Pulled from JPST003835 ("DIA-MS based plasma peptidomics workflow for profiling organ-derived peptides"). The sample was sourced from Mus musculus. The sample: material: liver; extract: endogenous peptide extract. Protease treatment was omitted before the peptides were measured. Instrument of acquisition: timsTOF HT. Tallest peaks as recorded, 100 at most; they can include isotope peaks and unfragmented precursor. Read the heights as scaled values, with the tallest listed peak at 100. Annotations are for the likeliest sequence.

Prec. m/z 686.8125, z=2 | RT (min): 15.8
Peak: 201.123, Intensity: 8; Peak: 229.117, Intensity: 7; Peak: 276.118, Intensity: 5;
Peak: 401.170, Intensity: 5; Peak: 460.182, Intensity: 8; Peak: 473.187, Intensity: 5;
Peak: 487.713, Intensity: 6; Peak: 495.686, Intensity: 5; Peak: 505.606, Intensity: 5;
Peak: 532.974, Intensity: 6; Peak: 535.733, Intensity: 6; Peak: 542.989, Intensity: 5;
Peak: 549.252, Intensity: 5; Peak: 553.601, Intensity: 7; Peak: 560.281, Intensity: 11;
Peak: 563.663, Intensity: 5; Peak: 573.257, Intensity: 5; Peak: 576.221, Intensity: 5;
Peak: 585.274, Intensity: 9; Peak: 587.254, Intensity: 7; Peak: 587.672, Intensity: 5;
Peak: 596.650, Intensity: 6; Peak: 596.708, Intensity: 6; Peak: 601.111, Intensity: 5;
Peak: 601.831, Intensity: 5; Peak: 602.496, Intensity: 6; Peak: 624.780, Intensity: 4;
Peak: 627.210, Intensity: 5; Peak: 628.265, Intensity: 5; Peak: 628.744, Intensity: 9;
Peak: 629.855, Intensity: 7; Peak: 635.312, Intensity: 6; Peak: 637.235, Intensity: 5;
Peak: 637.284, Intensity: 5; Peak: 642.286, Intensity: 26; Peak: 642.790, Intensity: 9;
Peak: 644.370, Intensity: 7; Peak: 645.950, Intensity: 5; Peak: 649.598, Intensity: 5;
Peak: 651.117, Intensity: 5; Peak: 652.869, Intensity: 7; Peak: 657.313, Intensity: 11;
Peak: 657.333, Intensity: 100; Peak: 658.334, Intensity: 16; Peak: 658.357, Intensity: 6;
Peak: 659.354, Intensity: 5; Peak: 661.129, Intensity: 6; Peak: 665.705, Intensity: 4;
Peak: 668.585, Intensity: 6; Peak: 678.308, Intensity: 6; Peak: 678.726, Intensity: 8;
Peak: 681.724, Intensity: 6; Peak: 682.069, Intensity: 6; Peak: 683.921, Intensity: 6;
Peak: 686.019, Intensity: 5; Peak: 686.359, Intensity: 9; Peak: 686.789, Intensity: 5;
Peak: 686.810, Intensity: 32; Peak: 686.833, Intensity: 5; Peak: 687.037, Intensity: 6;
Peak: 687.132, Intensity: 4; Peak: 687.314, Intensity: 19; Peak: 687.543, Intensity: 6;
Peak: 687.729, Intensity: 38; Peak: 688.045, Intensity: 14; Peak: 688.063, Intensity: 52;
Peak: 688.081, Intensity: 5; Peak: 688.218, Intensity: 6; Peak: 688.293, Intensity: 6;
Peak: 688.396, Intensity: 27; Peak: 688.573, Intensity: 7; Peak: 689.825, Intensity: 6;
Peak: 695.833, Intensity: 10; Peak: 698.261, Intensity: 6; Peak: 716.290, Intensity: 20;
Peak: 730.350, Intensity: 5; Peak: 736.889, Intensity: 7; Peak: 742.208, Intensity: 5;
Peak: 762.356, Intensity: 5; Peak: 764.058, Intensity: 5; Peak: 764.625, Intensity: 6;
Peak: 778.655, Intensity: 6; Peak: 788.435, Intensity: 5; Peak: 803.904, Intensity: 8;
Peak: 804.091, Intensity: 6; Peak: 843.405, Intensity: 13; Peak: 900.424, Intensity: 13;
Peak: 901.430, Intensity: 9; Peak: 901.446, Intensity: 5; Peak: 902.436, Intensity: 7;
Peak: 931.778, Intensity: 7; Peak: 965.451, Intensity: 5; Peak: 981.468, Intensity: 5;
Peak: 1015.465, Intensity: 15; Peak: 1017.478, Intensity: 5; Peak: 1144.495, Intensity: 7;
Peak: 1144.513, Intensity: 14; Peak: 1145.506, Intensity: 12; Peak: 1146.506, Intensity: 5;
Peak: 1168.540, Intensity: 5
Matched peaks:
y3: 276.12
y5: 560.28
y6: 657.33
y7: 843.41
y8: 900.42
y9: 1015.47
y10: 1144.50
y11²⁺: 637.28
b2: 229.12
b4: 473.19
b6: 716.29
b9²⁺: 549.25
b10: 1168.54
b11²⁺: 642.29
y11-H2O²⁺: 628.27
a2: 201.12
a6: 688.29
p-NH3²⁺: 678.31
p²⁺: 686.81
b11²⁺ iso1: 642.79
y6 iso1: 658.33
y8 iso1: 901.43
y8 iso2: 902.44
Ranked matches:
#1 VEEDGWPRQADA: 0.99
Modifications: none
Formula: C58H85N17O22
Precursor error: +3.6 ppm
Cleavages seen: 10 of 11
Protein match: ATP-dependent clpX-like chaperone, mitochondrial (Clpx, Q9JHS4)
Residues: 620-631
Protein's organism: Mus musculus
Observed mass: 1371.610 Da